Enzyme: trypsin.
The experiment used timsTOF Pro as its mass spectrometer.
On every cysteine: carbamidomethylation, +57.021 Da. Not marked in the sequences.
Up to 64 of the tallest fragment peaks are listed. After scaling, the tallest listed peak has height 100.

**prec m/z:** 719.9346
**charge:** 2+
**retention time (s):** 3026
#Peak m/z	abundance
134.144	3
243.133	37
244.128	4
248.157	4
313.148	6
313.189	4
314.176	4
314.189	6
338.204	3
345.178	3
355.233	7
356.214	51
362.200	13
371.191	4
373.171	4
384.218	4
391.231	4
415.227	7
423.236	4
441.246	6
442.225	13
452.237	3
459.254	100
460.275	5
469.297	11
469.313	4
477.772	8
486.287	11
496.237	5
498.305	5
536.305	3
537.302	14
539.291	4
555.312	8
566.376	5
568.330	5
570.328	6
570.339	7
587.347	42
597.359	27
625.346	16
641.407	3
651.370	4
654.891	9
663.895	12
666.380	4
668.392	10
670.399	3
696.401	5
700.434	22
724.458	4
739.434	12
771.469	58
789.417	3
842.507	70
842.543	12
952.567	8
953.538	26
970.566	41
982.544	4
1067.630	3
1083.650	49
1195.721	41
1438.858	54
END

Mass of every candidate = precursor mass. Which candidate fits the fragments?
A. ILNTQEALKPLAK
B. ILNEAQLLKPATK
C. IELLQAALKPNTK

Answer: C

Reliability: 99%
Labelled peaks: 459.25: y4, 842.51: y8, 771.47: y7, 1438.86: precursor, 356.21: b3, 1083.65: y10, 587.35: y5, 970.57: y9, 243.13: b2, 597.36: b5, 953.54: y9-NH3, 700.43: y6, 362.20: y3, 442.23: y4-NH3, 739.43: b7, 469.30: b4, 668.39: b6, 654.89: y12-NH3^2, 952.57: y9-H2O, 355.23: internal LLQ, 570.33: y5-NH3, 441.25: y4-H2O, 313.15: internal PNT, 651.37: b6-NH3, 248.16: y2, 338.20: b3-H2O, 345.18: y3-NH3